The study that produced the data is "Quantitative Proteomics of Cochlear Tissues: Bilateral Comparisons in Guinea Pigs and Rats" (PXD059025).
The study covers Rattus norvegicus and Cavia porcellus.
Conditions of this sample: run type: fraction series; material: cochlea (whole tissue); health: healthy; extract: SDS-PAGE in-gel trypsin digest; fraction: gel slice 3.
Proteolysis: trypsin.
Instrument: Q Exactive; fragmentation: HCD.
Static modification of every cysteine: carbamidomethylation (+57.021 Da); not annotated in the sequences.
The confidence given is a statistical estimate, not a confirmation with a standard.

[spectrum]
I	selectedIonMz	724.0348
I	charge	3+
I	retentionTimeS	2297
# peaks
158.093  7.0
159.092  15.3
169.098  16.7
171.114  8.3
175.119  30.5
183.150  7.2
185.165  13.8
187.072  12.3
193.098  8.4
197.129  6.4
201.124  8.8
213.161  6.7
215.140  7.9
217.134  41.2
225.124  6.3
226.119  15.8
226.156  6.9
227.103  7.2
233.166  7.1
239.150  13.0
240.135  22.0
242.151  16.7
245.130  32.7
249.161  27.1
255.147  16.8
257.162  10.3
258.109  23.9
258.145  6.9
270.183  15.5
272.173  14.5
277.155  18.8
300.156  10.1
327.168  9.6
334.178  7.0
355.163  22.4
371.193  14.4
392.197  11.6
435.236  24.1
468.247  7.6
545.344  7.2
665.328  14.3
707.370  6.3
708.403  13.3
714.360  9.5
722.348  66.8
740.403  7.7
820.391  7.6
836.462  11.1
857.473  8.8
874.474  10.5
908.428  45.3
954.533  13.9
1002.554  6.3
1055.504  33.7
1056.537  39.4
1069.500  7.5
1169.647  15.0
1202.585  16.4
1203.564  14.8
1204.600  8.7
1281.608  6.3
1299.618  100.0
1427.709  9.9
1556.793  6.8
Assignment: FPAGELQKPFFWGTEYPR (prob. 0.99)
Formula: C106H144N24O26
Calculated mass: 2169.0684 Da
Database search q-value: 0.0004
Neutral mass: 2169.083 Da
Residues the ladder does not order: F1-P2, A3-Q7, P9-F10, T14-E15
Fragment ions:
y1-NH3: 158.093
immonium W: 159.092
int(PA): 169.098
y1: 175.119
int(GE): 187.072
a2: 217.134
int(PAG): 226.119
int(KP): 226.156
int(LQ): 242.151
b2: 245.130
y2-NH3: 255.147
int(QK): 257.162
int(AGE): 258.109
y2: 272.173
int(GEL): 300.156
int(PAGE): 355.163
int(ELQ): 371.193
int(PFF): 392.197
y3: 435.236
int(PAGEL): 468.247
y5: 665.328
y11(2+): 714.360
y6: 722.348
y7: 908.428
y8: 1055.504
y10-H2O: 1281.608
y10: 1299.618
y11: 1427.709